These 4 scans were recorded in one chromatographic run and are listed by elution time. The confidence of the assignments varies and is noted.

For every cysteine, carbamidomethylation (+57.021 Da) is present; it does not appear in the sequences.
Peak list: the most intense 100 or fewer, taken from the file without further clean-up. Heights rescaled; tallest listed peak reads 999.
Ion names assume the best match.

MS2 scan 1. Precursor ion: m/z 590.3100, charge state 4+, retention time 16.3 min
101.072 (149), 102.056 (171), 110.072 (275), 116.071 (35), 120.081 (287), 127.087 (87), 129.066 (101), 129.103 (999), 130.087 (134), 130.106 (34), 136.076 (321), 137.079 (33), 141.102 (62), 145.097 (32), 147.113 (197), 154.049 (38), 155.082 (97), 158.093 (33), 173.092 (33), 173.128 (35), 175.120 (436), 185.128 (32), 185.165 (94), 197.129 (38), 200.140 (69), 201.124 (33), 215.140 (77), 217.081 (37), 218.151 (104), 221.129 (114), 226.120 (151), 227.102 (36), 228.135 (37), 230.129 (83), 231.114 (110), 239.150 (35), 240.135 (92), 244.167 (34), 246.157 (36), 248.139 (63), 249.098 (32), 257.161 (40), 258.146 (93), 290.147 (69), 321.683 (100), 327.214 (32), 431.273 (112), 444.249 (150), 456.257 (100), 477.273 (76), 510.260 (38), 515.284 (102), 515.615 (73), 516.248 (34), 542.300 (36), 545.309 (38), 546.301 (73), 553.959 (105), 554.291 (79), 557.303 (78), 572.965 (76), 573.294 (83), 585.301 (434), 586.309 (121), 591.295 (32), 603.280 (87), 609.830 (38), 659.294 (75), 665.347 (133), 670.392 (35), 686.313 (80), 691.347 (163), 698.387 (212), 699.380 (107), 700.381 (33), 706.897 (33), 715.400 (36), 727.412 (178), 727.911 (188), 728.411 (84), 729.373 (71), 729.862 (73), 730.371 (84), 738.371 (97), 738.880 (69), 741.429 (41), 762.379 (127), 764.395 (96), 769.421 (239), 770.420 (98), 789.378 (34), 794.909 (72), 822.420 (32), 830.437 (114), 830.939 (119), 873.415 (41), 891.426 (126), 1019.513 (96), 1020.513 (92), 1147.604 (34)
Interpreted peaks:
ion	m/z
immonium Q	101.072
immonium E	102.056
y1-NH3	158.093
y1	175.120
b2-NH3	239.150
b3	327.214
y3	431.273
b4	456.257
y8 2+	510.260
y4	546.301
y14 3+	553.959
y14 3+ isotope	554.291
a5	557.303
b5	585.301
b5 isotope	586.309
y10 2+	609.830
y11-NH3 2+	665.347
a6	670.392
b6	698.387
y12-H2O 2+	729.373
y12-NH3 2+	729.862
y12 2+	738.371
a7	741.429
y6	762.379
b7	769.421
b7 isotope	770.420
y13 2+	794.909
y14 2+	830.437
y14 2+ isotope	830.939
y7-H2O	873.415
y7	891.426
y8	1019.513
y8 isotope	1020.513
y9	1147.604
Putative peptide: RVAEELALEQAKKESEDQKR as its M+1 isotope, probable, 85%; or something unlisted, unlikely, 15%

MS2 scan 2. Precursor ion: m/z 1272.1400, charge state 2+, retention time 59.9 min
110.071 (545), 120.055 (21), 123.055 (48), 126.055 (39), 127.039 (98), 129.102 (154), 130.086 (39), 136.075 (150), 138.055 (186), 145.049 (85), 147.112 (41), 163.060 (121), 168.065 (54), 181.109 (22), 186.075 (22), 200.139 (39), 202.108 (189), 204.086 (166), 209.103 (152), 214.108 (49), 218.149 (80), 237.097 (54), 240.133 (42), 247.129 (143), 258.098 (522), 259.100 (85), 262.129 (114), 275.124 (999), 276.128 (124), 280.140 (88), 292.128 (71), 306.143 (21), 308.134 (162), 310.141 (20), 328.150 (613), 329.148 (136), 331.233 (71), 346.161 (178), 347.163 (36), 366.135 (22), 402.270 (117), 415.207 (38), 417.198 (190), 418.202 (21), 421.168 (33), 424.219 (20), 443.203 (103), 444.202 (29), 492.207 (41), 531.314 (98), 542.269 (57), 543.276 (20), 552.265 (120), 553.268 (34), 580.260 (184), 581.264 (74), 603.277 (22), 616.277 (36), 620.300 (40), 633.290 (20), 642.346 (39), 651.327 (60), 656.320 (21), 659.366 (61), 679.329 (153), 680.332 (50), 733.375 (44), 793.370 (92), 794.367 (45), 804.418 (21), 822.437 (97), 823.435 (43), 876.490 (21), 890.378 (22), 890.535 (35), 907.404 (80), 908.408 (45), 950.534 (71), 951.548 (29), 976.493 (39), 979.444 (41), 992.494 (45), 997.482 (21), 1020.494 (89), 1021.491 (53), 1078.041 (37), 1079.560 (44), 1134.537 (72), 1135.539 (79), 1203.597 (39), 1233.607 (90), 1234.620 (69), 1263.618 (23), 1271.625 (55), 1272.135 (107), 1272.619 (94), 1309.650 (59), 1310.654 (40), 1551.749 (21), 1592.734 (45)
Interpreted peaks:
ion	m/z
immonium H	110.071
y1-H2O	129.102
y1-NH3	130.086
immonium Y	136.075
y1	147.112
internal HA-CO	181.109
y2-H2O	200.139
internal HA	209.103
y2	218.149
a2	247.129
b2	275.124
b2 isotope	276.128
internal HAA	280.140
internal YQ	292.128
internal AAY	306.143
b3-H2O	328.150
y3	331.233
b3	346.161
b3 isotope	347.163
y4	402.270
b4	417.198
b4 isotope	418.202
internal YQE	421.168
internal HAAY	443.203
internal HAAY isotope	444.202
internal YQEA	492.207
y5	531.314
a5	552.265
a5 isotope	553.268
b5	580.260
b5 isotope	581.264
y6-NH3	642.346
y6	659.366
b6	679.329
b6 isotope	680.332
b7	793.370
b7 isotope	794.367
y7-H2O	804.418
y7	822.437
y7 isotope	823.435
b8-NH3	890.378
b8	907.404
b8 isotope	908.408
y8	950.534
b17-H2O 2+	997.482
b9	1020.494
b9 isotope	1021.491
y9	1079.560
b10	1134.537
b10 isotope	1135.539
b11	1233.607
b11 isotope	1234.620
prec 2+	1271.625
prec 2+ isotope	1272.135
y11	1309.650
y11 isotope	1310.654
b14	1592.734
Putative peptide: HHAAYVNNLNVTEEKYQEALAK as its M+1 isotope, probable, 90%

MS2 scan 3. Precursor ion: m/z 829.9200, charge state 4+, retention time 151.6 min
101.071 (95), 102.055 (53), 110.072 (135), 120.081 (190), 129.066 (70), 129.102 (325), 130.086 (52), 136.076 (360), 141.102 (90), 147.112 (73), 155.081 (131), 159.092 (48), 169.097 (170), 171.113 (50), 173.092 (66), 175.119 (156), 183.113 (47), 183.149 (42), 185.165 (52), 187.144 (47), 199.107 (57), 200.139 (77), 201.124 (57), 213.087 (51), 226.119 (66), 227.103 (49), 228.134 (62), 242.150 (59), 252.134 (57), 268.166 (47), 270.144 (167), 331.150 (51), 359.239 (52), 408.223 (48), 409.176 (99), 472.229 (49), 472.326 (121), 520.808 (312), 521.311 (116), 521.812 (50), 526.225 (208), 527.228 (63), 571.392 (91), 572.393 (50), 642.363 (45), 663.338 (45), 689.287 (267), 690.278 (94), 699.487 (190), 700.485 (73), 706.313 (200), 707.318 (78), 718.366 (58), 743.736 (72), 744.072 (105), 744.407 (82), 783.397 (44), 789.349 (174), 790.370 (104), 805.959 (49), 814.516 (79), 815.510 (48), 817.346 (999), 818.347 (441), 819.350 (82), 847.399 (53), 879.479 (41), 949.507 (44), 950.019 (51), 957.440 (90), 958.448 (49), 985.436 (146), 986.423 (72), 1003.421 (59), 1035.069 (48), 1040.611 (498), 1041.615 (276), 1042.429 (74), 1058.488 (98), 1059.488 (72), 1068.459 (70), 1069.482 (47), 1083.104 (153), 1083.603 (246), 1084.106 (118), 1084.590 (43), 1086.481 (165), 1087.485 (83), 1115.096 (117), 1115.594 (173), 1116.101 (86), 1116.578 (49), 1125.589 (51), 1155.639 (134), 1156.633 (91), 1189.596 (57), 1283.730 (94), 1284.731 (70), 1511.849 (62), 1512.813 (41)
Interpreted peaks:
ion	m/z
a1	101.071
immonium E	102.055
immonium F	120.081
immonium Y	136.076
internal PA-CO	141.102
internal PG	155.081
internal PA	169.097
internal GL	171.113
internal AT	173.092
y1	175.119
internal TP	199.107
internal DP	213.087
internal Q[Deamidated]P	227.103
internal GLG	228.134
internal PAT-H2O	252.134
internal PGL	268.166
internal PAT	270.144
y3	359.239
b6-H2O 2+	409.176
y4	472.326
y9 2+	520.808
y9 2+ isotope	521.311
y9 2+ 2nd isotope	521.812
b4-NH3	526.225
b4-NH3 isotope	527.228
y5	571.392
y5 isotope	572.393
y11 2+	642.363
b5-NH3	689.287
y6	699.487
y6 isotope	700.485
b5	706.313
b5 isotope	707.318
y14 2+	805.959
y7	814.516
b6-H2O	817.346
b6-H2O isotope	818.347
b6-H2O 2nd isotope	819.350
y15 2+	879.479
b8-H2O	985.436
b8-NH3	986.423
y9	1040.611
y9 isotope	1041.615
b9-H2O	1086.481
b9-H2O isotope	1087.485
y10	1155.639
y10 isotope	1156.633
y11	1283.730
y11 isotope	1284.731
y13	1511.849
Putative peptide: QREEYQ[Deamidated]PATPGLGMFVEVKDPEDKVILAR, possible, 45%; or QREEYQPATPGLGMFVEVKDPEDKVILAR as its M+1 isotope, unlikely, 25%; or Q[Deamidated]REEYQPATPGLGMFVEVKDPEDKVILAR, unlikely, 20%

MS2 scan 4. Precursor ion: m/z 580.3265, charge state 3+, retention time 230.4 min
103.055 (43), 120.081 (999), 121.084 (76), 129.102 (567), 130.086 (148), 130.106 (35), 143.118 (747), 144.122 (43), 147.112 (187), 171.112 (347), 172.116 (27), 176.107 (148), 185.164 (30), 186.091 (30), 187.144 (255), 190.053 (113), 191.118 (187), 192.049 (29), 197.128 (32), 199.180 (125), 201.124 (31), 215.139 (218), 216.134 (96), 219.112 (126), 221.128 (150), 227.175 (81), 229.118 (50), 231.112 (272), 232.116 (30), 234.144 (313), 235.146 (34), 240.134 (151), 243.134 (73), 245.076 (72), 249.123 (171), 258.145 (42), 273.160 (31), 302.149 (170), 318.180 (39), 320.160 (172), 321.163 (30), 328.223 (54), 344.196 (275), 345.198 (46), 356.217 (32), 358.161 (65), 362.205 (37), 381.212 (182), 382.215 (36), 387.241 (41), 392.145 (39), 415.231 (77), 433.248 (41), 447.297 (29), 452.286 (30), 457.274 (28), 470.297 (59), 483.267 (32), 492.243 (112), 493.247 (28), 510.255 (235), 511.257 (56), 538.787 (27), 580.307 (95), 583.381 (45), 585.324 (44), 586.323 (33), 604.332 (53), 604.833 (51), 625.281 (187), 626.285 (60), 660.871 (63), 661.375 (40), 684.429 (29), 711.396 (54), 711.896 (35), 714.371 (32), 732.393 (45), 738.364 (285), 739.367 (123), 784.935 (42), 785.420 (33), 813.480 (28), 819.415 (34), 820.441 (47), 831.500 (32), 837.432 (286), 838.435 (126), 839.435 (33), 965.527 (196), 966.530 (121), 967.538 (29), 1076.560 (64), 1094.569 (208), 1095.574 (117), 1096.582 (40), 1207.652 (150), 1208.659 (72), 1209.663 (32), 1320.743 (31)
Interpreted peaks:
ion	m/z
immonium F	120.081
immonium F isotope	121.084
y1-H2O	129.102
y1-NH3	130.086
y1-H2O isotope	130.106
a2	143.118
a2 isotope	144.122
y1	147.112
b2	171.112
b2 isotope	172.116
internal TL-CO	187.144
internal AF-CO	191.118
internal TL-H2O	197.128
internal LL-CO	199.180
internal LD-CO	201.124
internal TL	215.139
y2-H2O	216.134
internal AF	219.112
internal FT-CO	221.128
internal LL	227.175
internal LD	229.118
internal FT-H2O	231.112
internal FT-H2O isotope	232.116
y2	234.144
y2 isotope	235.146
internal EK-H2O	240.134
internal LE	243.134
internal DE	245.076
internal FT	249.123
internal EK	258.145
internal AFT-H2O	302.149
b3	318.180
internal AFT	320.160
internal AFT isotope	321.163
internal TLL	328.223
internal FTL-H2O	344.196
internal FTL-H2O isotope	345.198
internal LLE	356.217
internal LDE	358.161
internal FTL	362.205
y3	381.212
y3 isotope	382.215
internal DEF	392.145
internal LEKV	470.297
y8 2+	483.267
y4-H2O	492.243
y4-H2O isotope	493.247
y4	510.255
y4 isotope	511.257
y9-H2O 2+	538.787
y10 2+	604.332
y10 2+ isotope	604.833
y5	625.281
y5 isotope	626.285
y11 2+	660.871
y11 2+ isotope	661.375
y12 2+	711.396
y12 2+ isotope	711.896
y6	738.364
y6 isotope	739.367
y13 2+	784.935
y7-H2O	819.415
y14 2+	820.441
y7	837.432
y7 isotope	838.435
y7 2nd isotope	839.435
y8	965.527
y8 isotope	966.530
y8 2nd isotope	967.538
y9-H2O	1076.560
y9	1094.569
y9 isotope	1095.574
y9 2nd isotope	1096.582
y10	1207.652
y10 isotope	1208.659
y10 2nd isotope	1209.663
y11	1320.743
Putative peptide: VAFTLLEKVLDEFSK, confident, 99%

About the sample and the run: Organism: Homo sapiens. Recorded for this sample: material: primary fibroblasts; treatment: interleukin 1-beta; extract: cytoplasmic fraction; method: Q Exactive, data-dependent, label-free. Proteolysis: trypsin. The data were collected using HCD fragmentation.